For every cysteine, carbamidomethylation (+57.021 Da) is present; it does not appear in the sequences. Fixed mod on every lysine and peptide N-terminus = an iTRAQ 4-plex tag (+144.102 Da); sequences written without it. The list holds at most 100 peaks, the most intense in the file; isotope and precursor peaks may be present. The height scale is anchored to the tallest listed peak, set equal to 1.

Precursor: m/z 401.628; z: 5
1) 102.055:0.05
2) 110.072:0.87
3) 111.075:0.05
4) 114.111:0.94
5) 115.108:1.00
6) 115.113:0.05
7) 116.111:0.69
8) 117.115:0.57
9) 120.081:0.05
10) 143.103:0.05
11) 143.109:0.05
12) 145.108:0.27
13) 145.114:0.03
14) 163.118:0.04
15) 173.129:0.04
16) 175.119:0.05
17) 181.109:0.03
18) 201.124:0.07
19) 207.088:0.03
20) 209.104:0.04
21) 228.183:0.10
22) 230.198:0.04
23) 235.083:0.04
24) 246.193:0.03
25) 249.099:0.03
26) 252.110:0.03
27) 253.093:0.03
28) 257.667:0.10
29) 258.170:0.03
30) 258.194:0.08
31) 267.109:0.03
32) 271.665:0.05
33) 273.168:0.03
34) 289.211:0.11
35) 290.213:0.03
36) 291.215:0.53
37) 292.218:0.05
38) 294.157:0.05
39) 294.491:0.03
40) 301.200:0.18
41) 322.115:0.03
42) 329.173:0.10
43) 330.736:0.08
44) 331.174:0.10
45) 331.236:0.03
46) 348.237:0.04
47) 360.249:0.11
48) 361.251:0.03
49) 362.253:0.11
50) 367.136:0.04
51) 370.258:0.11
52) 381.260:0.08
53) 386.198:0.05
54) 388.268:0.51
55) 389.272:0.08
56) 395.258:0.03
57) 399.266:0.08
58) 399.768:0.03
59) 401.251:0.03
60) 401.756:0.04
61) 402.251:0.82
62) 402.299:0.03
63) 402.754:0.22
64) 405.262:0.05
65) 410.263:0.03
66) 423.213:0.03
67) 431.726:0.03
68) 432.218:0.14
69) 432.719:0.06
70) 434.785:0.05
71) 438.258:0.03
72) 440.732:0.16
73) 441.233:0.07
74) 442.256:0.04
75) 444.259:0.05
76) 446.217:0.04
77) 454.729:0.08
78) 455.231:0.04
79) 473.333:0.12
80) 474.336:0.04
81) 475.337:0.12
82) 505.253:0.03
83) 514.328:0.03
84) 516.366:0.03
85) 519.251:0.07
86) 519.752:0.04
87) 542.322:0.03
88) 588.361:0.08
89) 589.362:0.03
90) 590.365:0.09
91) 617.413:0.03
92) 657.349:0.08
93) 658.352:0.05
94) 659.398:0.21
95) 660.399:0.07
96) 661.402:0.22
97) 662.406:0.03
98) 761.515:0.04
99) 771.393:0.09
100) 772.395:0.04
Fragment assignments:
y1: 291.215
y2: 388.268
y3^2+: 330.736
y4^2+: 399.266
y5^2+: 434.785
b1: 258.194
b2: 405.262
b3: 542.322
b3^2+: 271.665
b4: 657.349
b5: 771.393
b5^2+: 386.198
b6^2+: 454.729
b7^2+: 519.251
y2-18: 370.258
b6-17^2+: 446.217
a1: 230.198
a3: 514.328
internal AH-28: 181.109
internal AH: 209.104
internal HE-18: 249.099
internal NH: 252.110
internal HN(+0.98): 253.093
internal HE: 267.109
internal HN(+0.98)N: 367.136
internal HK: 410.263
Imm-E: 102.055
Imm-H: 110.072
Imm-F: 120.081
whole tag: 145.108
reporter: 114.111
reporter: 115.108
reporter: 115.113
reporter: 116.111
reporter: 117.115
Imm-H 13C: 111.075
y1 13C: 292.218
y3^2+ 13C: 331.236
y2 13C: 389.272
y4^2+ 13C: 399.768
b6^2+ 13C: 455.231
b7^2+ 13C: 519.752
b4 13C: 658.352
b5 13C: 772.395
Call: LFHN(+0.98)NHEVAHKPK
Confidence: 95%
Elemental formula: C83[13C]9H142N25[15N]3O22
Theoretical neutral mass: 2003.1066 Da
Intensity explained: 61%
Backbone bonds with an ion: 12 of 12
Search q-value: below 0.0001
From protein: Plasma membrane calcium-transporting ATPase 4 (Atp2b4, Q6Q477)
Location: 1110-1122
Measured neutral mass: 2003.104 Da
Stretches of unproven order: none

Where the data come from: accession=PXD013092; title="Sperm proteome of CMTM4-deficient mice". Biological source: Mus musculus. Sample details: material: sperm; itraq mix: Cmtm4 knockout and wild type. The peptides come from proteins digested with trypsin. Spectrometer: Q Exactive.